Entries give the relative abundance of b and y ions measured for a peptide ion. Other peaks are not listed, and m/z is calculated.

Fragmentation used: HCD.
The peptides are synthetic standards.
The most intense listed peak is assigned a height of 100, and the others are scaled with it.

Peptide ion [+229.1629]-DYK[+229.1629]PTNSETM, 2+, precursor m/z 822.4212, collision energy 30
150.058 7 y(1)
251.106 12 y(2)
345.197 42 b(1)
508.260 9 b(2)
532.313 13 b(5)²⁺
589.335 34 b(6)²⁺
632.851 28 b(7)²⁺
697.372 100 b(8)²⁺
747.896 45 b(9)²⁺
779.324 13 y(7)
865.518 18 b(3)
1063.619 1 b(5)
1136.582 4 y(8)
1177.662 2 b(6)
1299.645 7 y(9)
1393.736 2 b(8)

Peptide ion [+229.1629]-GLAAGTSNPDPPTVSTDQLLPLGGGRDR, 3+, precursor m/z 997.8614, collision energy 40
175.119 74 y(1)
287.192 35 b(1)
290.146 15 y(2)
400.276 48 b(2)
414.228 16 y(8)²⁺
471.313 68 b(3)
542.350 56 b(4)
591.341 33 y(11)²⁺
599.371 40 b(5)
700.419 29 b(6)
787.451 23 b(7)
792.429 13 y(15)²⁺
827.448 24 y(8)
891.479 30 y(17)²⁺
901.494 78 b(8)
940.005 90 y(18)²⁺
997.519 100 y(19)²⁺
1113.574 91 b(10)
1181.675 14 y(11)

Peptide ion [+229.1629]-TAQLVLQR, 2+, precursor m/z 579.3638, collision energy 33
175.119 100 y(1)
303.178 10 y(2)
331.218 33 b(1)
402.255 19 b(2)
416.262 12 y(3)
515.330 12 y(4)
530.314 56 b(3)
628.414 13 y(5)
643.398 93 b(4)
742.466 87 b(5)
756.473 15 y(6)
827.510 32 y(7)
855.550 39 b(6)
983.609 18 b(7)

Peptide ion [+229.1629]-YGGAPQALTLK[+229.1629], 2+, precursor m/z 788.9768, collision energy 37
376.276 76 y(1)
393.234 36 b(1)
450.255 18 b(2)
489.360 33 y(2)
500.324 4 y(7)²⁺
507.276 48 b(3)
578.314 100 b(4)
590.407 50 y(3)
675.366 4 b(5)
703.492 25 y(4)
774.529 24 y(5)
803.425 28 b(6)
874.462 36 b(7)
902.587 5 y(6)
987.546 27 b(8)
999.640 69 y(7)
1088.594 17 b(9)
1127.699 7 y(9)
1184.720 23 y(10)
1201.678 10 b(10)

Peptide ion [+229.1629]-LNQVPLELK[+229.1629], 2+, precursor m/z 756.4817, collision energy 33
343.254 26 b(1)
376.276 25 y(1)
414.773 1 y(5)²⁺
457.297 15 b(2)
489.360 24 y(2)
585.356 55 b(3)
618.402 10 y(3)
684.424 73 b(4)
731.486 4 y(4)
781.477 2 b(5)
828.539 100 y(5)
894.561 4 b(6)
927.608 10 y(6)
1023.604 8 b(7)
1055.666 3 y(7)
1136.688 4 b(8)
1169.709 8 y(8)

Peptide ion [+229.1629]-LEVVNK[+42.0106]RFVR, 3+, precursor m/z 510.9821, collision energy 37
175.119 76 y(1)
274.187 8 y(2)
289.182 3 y(4)²⁺
343.254 19 b(1)
374.235 3 y(5)²⁺
421.256 33 y(3)
431.256 4 y(6)²⁺
472.297 95 b(2)
477.795 3 b(6)²⁺
480.791 4 y(7)²⁺
530.325 22 y(8)²⁺
555.845 25 b(7)²⁺
571.365 100 b(3)
594.846 18 y(9)²⁺
629.379 16 b(8)²⁺
670.434 24 b(4)
678.914 26 b(9)²⁺
784.477 8 b(5)

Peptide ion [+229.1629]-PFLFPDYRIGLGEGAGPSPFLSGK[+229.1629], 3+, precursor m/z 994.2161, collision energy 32
376.276 7 y(1)
433.297 11 y(2)
439.271 4 y(6)²⁺
474.291 15 b(2)
520.329 16 y(3)
531.313 2 y(8)²⁺
559.824 2 y(9)²⁺
587.375 27 b(3)
623.853 1 y(11)²⁺
633.413 5 y(4)
689.890 1 b(9)²⁺
734.444 25 b(4)
774.942 1 b(11)²⁺
780.482 1 y(5)
867.974 10 b(13)²⁺
877.534 12 y(6)
896.485 1 b(14)²⁺
932.004 3 b(15)²⁺
936.531 1 y(17)²⁺
946.524 61 b(6)
960.514 4 b(16)²⁺
964.567 2 y(7)
1009.041 2 b(17)²⁺
1018.062 100 y(18)²⁺
1052.557 4 b(18)²⁺
1061.619 4 y(8)
1109.587 1 b(7)
1118.641 4 y(9)
1124.102 12 y(20)²⁺
1174.617 2 b(20)²⁺
1189.678 1 y(10)
1197.636 8 y(21)²⁺
1231.160 1 b(21)²⁺
1246.699 6 y(11)
1254.178 3 y(22)²⁺
1327.713 2 y(23)²⁺